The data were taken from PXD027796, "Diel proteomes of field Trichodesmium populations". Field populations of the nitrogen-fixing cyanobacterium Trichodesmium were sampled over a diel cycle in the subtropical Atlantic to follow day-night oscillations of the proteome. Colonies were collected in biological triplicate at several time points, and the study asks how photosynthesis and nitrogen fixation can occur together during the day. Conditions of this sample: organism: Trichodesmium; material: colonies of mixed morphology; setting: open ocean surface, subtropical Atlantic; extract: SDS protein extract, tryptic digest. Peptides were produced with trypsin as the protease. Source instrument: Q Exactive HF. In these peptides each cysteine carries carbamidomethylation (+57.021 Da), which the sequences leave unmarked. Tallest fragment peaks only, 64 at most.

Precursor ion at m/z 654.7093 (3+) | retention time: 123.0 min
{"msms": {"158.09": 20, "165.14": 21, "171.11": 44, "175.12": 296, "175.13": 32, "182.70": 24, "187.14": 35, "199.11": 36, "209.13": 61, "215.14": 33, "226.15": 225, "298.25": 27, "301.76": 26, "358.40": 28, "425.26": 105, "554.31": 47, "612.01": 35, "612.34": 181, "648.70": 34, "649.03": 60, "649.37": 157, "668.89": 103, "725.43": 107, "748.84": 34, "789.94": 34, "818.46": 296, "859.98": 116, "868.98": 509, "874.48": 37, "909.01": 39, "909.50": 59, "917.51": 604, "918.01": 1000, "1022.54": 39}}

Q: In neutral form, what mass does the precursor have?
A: 1961.106 Da, obtained as 3 × (m/z − 1.00728).

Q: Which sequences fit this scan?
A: KPTGEILAISRIEEIHR
Match confidence: 99%
Close rivals: none

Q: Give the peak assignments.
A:
158.09,y1-NH3
171.11,PT-CO internal
175.12,y1
199.11,PT internal
209.13,b2-NH3
226.15,b2
425.26,y3
554.31,y4
612.34,y10 2+
648.70,prec-H2O 3+
649.03,prec-NH3 3+
668.89,y11 2+
725.43,y12 2+
818.46,y14 2+
859.98,y15-H2O 2+
868.98,y15 2+
917.51,y16 2+
918.01,y16 2+ M+1
1022.54,y8-NH3

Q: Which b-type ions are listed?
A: b2.

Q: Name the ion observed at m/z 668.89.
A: m/z 668.89 is labelled y11 2+, which refers to the last 11 residues (LAISRIEEIHR), charge 2+.

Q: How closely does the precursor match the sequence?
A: The expected m/z is 654.7092, making the error +0.1 ppm.

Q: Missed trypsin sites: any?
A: 1 found, after R11.